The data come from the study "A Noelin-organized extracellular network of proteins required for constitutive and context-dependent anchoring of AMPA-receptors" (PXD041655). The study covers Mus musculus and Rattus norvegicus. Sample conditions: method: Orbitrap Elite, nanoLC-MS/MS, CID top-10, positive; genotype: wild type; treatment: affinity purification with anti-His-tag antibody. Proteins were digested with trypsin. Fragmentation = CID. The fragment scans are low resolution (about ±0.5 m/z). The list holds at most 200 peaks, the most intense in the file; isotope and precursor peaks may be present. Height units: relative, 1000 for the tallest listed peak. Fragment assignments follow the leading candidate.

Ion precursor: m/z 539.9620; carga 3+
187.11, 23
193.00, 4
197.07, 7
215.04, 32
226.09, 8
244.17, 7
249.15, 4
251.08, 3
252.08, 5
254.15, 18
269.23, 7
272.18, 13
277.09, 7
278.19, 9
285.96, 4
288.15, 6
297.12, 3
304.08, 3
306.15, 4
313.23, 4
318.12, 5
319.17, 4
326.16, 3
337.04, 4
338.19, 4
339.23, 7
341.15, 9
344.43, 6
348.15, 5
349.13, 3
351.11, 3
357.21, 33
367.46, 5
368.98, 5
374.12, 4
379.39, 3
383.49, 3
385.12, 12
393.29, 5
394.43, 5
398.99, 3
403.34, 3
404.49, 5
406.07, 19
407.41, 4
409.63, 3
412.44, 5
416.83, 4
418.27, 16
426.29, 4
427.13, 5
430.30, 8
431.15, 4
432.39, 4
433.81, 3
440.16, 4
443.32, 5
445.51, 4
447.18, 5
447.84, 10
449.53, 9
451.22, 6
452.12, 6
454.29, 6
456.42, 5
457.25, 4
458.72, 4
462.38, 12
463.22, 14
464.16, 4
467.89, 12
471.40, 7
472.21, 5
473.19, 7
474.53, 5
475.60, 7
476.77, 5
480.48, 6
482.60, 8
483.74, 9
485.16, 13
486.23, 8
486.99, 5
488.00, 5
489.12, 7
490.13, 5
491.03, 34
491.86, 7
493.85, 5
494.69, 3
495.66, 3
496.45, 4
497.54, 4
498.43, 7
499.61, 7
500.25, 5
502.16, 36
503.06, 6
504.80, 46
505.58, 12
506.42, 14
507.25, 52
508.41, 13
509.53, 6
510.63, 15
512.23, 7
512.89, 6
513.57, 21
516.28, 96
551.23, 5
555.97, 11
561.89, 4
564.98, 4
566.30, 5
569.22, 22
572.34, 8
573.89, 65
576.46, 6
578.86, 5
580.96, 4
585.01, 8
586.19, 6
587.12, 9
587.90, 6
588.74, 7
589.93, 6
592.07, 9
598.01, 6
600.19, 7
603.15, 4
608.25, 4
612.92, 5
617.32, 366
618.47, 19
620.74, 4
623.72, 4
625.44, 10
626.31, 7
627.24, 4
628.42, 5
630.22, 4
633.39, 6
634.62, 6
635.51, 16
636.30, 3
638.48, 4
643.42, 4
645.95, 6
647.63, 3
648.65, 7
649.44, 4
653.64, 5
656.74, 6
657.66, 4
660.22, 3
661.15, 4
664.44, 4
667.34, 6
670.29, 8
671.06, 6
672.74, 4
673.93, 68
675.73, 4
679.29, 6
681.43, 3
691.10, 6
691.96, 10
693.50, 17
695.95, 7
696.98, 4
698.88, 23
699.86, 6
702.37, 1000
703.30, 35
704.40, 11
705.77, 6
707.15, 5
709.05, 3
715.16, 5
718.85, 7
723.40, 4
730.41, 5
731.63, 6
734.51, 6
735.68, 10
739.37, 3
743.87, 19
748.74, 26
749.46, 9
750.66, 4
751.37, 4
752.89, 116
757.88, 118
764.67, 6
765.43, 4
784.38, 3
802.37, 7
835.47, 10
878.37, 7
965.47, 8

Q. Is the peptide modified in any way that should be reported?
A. No modifications to list.

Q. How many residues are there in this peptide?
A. Peptide length = 16 residues.

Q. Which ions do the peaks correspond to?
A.
| m/z | ion |
|---|---|
| 507.25 | y5 |
| 516.28 | y10²⁺ |
| 573.89 | y11²⁺ |
| 617.32 | y12²⁺ |
| 673.93 | y13²⁺ |
| 702.37 | y14²⁺ |
| 752.89 | y15²⁺ |
| 215.04 | b2 |
| 569.22 | b6-H2O |
| 187.11 | a2 |
| 357.21 | a4 |
| 508.41 | y5 iso1 |

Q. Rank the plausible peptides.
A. LTGISDPVTVKTSGSR
Estimated confidence: 0.99

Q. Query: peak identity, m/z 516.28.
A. Peak m/z 516.28 -> y10²⁺: the last 10 residues (PVTVKTSGSR), charge 2+.

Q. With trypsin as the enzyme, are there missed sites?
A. Cleavage was missed after K11, for a total of 1.

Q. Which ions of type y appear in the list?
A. y5, y10, y11, y12, y13, y14 and y15.